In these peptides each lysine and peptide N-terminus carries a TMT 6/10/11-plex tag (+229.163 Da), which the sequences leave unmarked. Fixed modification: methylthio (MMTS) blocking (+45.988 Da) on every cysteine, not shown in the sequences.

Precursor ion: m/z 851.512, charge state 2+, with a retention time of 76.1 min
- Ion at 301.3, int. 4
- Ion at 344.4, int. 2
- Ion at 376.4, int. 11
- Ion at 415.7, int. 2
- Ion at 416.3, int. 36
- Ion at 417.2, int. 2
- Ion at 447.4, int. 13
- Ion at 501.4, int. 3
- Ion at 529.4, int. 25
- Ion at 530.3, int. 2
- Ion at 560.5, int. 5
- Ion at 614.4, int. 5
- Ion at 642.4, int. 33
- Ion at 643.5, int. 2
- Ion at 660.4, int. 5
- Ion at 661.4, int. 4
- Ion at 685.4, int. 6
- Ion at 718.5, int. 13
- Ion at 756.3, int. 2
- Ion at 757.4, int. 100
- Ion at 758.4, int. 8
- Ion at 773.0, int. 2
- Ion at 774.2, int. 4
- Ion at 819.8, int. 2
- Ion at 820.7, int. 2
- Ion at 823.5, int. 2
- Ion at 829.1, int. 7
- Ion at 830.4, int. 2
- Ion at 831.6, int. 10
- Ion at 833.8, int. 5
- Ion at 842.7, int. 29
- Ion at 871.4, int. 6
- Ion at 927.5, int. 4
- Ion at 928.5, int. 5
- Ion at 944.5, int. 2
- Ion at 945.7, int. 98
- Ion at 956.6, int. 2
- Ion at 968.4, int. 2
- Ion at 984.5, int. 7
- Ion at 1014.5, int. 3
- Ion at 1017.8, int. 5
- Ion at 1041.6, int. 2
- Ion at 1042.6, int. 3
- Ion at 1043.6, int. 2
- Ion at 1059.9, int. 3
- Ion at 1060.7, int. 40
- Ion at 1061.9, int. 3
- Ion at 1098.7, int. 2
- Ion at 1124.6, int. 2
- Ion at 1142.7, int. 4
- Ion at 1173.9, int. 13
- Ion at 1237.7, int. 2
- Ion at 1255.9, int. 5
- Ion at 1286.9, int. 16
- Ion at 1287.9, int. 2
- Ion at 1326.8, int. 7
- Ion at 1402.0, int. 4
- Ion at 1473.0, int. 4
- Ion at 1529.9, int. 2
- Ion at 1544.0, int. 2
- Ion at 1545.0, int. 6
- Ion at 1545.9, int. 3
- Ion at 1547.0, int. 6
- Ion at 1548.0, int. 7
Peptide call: EVARLWGERK [very likely, 90%]
Modified residues: only the fixed ones
Formula: C71[13C]8H130N20[15N]2O19
Theoretical neutral mass: 1701.0092 Da
Backbone bonds with an ion: 5 of 9
From protein: ETS translocation variant 2 (ETV2, O00321)
Location: 276-285
Measured neutral mass: 1701.009 Da
Residues whose order the peaks leave open: E1-A3, L5-W6, E8-R9
Peak identities: 842.7 -> p-H2O++ | 529.4 -> b3 | 1173.9 -> y7 | 718.5 -> y4 | 376.4 -> y1 | 984.5 -> b6 | 685.4 -> b4 | 1017.8 -> y6 | 1142.7 -> a8 | 501.4 -> a3 | 956.6 -> a6 | 1041.6 -> b7 | 530.3 -> b3 isotope

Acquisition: The sample was sourced from Homo sapiens. Enzyme: trypsin. MS2 spectra: CID, acquired on Orbitrap Fusion Lumos. MS2 resolution: low (0.5 m/z tolerance).